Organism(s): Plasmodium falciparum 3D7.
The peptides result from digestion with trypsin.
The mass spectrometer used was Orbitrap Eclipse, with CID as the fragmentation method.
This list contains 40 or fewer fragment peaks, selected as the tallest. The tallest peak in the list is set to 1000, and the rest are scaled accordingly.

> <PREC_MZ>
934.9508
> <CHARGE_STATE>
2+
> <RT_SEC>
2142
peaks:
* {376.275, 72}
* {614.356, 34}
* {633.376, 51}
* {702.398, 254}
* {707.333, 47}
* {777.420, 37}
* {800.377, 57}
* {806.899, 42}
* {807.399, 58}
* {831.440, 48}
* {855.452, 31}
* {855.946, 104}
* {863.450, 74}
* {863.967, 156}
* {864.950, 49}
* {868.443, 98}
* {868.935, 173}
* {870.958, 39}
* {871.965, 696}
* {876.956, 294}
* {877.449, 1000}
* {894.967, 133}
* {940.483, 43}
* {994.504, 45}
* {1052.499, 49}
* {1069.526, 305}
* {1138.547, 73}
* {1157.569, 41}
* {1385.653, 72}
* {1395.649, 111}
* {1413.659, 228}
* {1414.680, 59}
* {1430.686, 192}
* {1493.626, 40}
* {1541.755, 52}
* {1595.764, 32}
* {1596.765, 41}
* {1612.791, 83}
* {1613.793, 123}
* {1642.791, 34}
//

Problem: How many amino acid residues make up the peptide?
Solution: It contains 10 residues.

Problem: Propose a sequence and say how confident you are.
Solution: [TMT6plex]-RNNYYES[Phospho]QEK[TMT6plex]
Estimated confidence: 99%

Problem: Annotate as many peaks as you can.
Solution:
y1 376.275
b3 614.356
y3 633.376
y4-98 702.398
b4 777.420
y4 800.377
y5-98 831.440
b5 940.483
y6-98 994.504
b6-17 1052.499
b6 1069.526
b7-98 1138.547
y7-98 1157.569
y9-98 1385.653
b9-98 1395.649
b9 1493.626

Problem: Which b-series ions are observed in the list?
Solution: b3, b4, b5, b6 and b9.

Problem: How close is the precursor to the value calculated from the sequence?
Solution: The expected m/z is 934.9508, making the error 0.0 ppm.

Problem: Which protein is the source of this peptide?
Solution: Uncharacterized protein (PF3D7_1450500, Q8IKX1), residues 978 to 987.